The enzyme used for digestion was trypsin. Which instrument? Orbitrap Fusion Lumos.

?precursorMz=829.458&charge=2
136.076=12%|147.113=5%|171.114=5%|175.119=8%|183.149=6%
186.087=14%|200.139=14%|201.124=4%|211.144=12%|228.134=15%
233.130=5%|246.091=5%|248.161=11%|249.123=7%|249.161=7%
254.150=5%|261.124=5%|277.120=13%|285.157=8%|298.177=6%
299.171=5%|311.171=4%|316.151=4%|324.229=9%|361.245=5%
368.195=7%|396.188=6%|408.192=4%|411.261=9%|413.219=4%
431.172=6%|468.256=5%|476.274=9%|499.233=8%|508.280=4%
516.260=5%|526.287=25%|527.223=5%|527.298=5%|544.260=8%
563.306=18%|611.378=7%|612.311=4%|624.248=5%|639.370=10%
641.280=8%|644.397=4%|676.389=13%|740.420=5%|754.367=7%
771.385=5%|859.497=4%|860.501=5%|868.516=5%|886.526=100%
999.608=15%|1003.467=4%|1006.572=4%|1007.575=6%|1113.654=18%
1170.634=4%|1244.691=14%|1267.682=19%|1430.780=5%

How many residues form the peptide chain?
Number of residues: 16.

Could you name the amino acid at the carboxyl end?
The residue is lysine (K).

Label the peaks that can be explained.
147.11,y1
171.11,int GI
183.15,int IP-28
186.09,int GQ
200.14,a3
201.12,int LS
211.14,int IP
228.13,b3
248.16,y2
285.16,b4
299.17,int IGQ
316.15,int LSD
324.23,int IPL
361.25,y3
396.19,b5-17
411.26,int PLLS
413.22,b5
476.27,y4
516.26,a6
526.29,int PLLSD
527.22,b6-17
544.26,b6
563.31,y5
639.37,int PLLSDL
641.28,b7-18
676.39,y6
754.37,b8-18
868.52,y8-18
886.53,y8
999.61,y9

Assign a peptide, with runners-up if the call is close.
  GGIGQMDIPLLSDLTK [strong]

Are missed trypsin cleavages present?
None present.

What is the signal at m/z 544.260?
The ion observed at m/z 544.260 is b6. It represents the first 6 residues (GGIGQM), charge 1+.